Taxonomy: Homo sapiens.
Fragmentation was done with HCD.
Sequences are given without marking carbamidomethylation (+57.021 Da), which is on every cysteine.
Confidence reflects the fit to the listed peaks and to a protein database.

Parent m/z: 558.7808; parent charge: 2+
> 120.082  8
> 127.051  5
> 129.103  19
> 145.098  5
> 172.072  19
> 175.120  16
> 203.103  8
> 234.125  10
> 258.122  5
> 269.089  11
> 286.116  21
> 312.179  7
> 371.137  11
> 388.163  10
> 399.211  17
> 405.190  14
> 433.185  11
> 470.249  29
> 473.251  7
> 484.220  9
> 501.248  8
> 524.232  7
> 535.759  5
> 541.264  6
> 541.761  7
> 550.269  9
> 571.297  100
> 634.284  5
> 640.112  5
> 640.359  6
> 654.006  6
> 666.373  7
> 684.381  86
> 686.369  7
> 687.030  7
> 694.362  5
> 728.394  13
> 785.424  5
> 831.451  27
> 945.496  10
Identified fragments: y1 +R 175.120; y2 +H 312.179; y3 +S 399.211; y4 +A 470.249; y5 +T 571.297; y6 +L 684.381; y7 +F 831.451; y8 +N 945.496; y8^2+ 473.251; b2 +GN 172.072; b3 +N 286.116; b4 +F 433.185; y6-18 666.373; b3-17 269.089; a3 258.122; a4 405.190; parent-17^2+ 550.269; imm(F) 120.082
Possible peptides:
1. GNNFLTASHR	0.99
PTMs: none
Molecular formula: C47H73N17O15
Monoisotopic mass: 1115.5472 Da
Share of listed intensity explained: 70%
Cleavages seen: 8 of 9
Precursor neutral mass: 1115.547 Da
Stretches of unproven order: G1-N2